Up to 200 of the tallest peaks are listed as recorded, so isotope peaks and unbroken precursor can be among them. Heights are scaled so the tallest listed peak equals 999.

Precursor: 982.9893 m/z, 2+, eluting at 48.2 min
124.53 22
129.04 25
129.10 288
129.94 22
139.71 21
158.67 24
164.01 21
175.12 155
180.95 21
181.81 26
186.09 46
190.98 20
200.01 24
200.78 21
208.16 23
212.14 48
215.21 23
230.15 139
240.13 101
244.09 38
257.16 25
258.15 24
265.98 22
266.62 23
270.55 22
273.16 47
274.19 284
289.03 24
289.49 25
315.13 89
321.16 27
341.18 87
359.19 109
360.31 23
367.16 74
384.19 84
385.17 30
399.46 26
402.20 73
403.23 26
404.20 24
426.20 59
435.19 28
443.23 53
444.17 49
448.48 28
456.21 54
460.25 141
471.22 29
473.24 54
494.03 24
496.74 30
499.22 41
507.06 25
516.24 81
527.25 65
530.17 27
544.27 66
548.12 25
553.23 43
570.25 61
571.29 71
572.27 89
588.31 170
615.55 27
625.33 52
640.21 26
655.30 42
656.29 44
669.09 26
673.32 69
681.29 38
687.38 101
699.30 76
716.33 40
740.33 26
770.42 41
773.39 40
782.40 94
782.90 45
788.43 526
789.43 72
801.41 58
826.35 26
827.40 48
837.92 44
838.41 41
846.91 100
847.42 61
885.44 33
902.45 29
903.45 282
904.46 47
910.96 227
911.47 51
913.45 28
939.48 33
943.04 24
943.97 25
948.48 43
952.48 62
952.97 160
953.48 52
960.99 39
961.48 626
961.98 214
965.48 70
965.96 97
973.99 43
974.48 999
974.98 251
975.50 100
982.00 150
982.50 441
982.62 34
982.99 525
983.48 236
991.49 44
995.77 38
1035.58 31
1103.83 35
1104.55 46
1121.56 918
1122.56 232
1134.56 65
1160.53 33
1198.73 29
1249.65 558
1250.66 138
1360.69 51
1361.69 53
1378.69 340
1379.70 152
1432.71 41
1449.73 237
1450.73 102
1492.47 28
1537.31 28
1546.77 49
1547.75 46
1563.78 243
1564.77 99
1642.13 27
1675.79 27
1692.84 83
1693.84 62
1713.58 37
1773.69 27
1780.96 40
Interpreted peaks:
175.12 y1 +R
274.19 y2 +V
403.23 y3 +E
460.25 y4 +G
588.31 y5 +Q
687.38 y6 +V
788.43 y7 +T
903.45 y8 +D
974.48 y9 +A
1121.56 y10 +F
1249.65 y11 +K
625.33 y11++
1378.69 y12 +E
1449.73 y13 +A
1563.78 y14 +N
782.40 y14++
1692.84 y15 +E
846.91 y15++
910.96 y16++ +K
273.16 b2 +(+43.01)-TK
402.20 b3 +E
516.24 b4 +N
716.33 b6 +AE
991.49 b8 +KF
257.16 y2-NH3
443.23 y4-NH3
571.29 y5-NH3
770.42 y7-H2O
885.44 y8-H2O
1104.55 y10-NH3
1360.69 y12-H2O
1361.69 y12-NH3
1432.71 y13-NH3
1546.77 y14-NH3
773.39 y14-H2O++
1675.79 y15-NH3
837.92 y15-H2O++
838.41 y15-NH3++
902.45 y16-NH3++
384.19 b3-H2O
385.17 b3-NH3
499.22 b4-NH3
570.25 b5-NH3
699.30 b6-NH3
827.40 b7-NH3
1160.53 b10-NH3
973.99 precursor-H2O++
982.99 precursor++
186.09 int. NA
230.15 int. KE-CO
240.13 int. KE-H2O
244.09 int. EN
258.15 int. KE
315.13 int. ENA
435.19 int. FADT
444.17 int. ENAE
782.90 y14++ isotope
789.43 y7 isotope
847.42 y15++ isotope
975.50 y9 isotope
983.48 precursor++ isotope
1122.56 y10 isotope
1250.66 y11 isotope
1379.70 y12 isotope
1450.73 y13 isotope
1693.84 y15 isotope
Assignment: (+43.01)-TKENAEKFADTVQGEVR [confident, 99%]
Formula: C82H133N25O31
Calculated mass: 1963.9599 Da
Intensity explained: 64%
Bond coverage: 16 of 16
Source protein: Ketimine reductase mu-crystallin (CRYM, Q14894)
Species: Homo sapiens
Measured neutral mass: 1963.964 Da
Order not shown by the fragments: none

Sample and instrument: The sample under study is from Homo sapiens. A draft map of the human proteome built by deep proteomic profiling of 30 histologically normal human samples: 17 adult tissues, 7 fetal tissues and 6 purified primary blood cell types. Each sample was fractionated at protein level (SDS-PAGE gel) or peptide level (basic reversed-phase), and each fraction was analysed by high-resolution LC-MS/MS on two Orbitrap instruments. The sample: clinical group: histologically normal; time: fetal; material: ovary; extract: basic reversed-phase peptide fractionation; method: basic reversed-phase fractionation, LTQ Orbitrap Elite; fraction: 18. Protein cleavage by trypsin. The data were collected using HCD fragmentation.